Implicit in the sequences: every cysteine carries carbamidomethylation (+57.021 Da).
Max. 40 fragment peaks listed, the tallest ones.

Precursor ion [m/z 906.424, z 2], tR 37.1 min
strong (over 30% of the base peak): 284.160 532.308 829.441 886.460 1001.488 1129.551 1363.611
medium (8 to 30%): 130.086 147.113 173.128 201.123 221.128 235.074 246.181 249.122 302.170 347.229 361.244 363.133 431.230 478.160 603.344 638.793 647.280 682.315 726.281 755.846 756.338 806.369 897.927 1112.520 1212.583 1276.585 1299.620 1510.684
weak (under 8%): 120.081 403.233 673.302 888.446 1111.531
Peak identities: 147.113 -> y1 +K; 246.181 -> y2 +V; 347.229 -> y3 +T; 532.308 -> y5 +GQ; 603.344 -> y6 +A; 829.441 -> y8 +PE; 886.460 -> y9 +G; 1001.488 -> y10 +D; 1129.551 -> y11 +Q; 1276.585 -> y12 +M[+15.9949]; 638.793 -> y12++; 1363.611 -> y13 +S; 682.315 -> y13++; 1510.684 -> y14 +F; 755.846 -> y14++; 806.369 -> y15++ +T; 201.123 -> b2 +SL; 302.170 -> b3 +T; 130.086 -> y1-NH3; 1111.531 -> y11-H2O; 1112.520 -> y11-NH3; 1212.583 -> y12-CH4SO; 1299.620 -> y13-CH4SO; 673.302 -> y13-H2O++; 284.160 -> b3-H2O; 431.230 -> b4-H2O; 173.128 -> a2; 221.128 -> internal-TF-CO; 235.074 -> internal-SM[+15.9949]; 249.122 -> internal-TF; 363.133 -> internal-SM[+15.9949]Q; 478.160 -> internal-SM[+15.9949]QD; 120.081 -> immonium F
Putative peptide: SLTFSM[+15.9949]QDGPEAGQTVK (very strong, 99%)
Bond coverage: 13 of 16
Source protein: Bis(5'-adenosyl)-triphosphatase (FHIT, P49789)
Protein's organism: Homo sapiens
Observed mass: 1810.833 Da
Order taken from the database: S1-L2, P10-E11, G13-Q14

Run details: Derived from Homo sapiens. How were the ions fragmented? By HCD.